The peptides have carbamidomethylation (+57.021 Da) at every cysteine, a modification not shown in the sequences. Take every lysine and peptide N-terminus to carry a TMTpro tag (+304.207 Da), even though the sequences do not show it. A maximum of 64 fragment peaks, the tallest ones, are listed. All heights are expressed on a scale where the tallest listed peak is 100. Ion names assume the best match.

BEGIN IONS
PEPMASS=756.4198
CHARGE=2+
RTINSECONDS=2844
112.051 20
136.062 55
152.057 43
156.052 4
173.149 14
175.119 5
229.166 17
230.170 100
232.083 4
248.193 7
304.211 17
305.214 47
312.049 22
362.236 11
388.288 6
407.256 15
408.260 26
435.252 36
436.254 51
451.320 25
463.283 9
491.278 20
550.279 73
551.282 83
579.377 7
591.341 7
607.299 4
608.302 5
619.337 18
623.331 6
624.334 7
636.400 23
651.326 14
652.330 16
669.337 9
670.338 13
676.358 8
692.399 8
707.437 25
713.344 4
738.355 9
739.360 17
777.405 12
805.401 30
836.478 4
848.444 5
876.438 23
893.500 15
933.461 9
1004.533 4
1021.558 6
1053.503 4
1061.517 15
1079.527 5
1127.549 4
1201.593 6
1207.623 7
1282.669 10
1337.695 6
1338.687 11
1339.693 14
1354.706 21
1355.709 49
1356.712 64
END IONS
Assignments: 451.32 -> y1+ +K | 579.38 -> y2+ +Q | 636.40 -> y3+ +G | 707.44 -> y4+ +A | 836.48 -> y5+ +E | 893.50 -> y6+ +G | 1021.56 -> y7+ +Q | 362.24 -> b1+ +G | 491.28 -> b2+ +E | 619.34 -> b3+ +Q | 676.36 -> b4+ +G | 805.40 -> b5+ +E | 876.44 -> b6+ +A | 933.46 -> b7+ +G | 1061.52 -> b8+ +Q | 1004.53 -> y7-NH3+ | 463.28 -> a2+ | 591.34 -> a3+ | 777.41 -> a5+ | 848.44 -> a6+ | 305.21 -> tag ion
Putative peptide: GEQGEAGQK (99%)
Modified residues: only the fixed ones; Molecular formula: C51[13C]14H108N14[15N]4O22; Matched intensity: 26%; Protein: Collagen alpha-1(II) chain (COL2A1, P02458); Order not shown by the fragments: none

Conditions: Species sampled: Homo sapiens. The study asks how a gain-of-function mutation in the ubiquitin ligase adaptor KLHL24 causes heart failure. It compares patient-derived induced pluripotent stem cell cardiomyocytes carrying the mutation with gene-repaired isogenic controls by TMT proteomics, and patient left ventricle tissue with control tissue by label-free proteomics. The protease here was trypsin. Instrument = Orbitrap Exploris 480; fragmentation = HCD.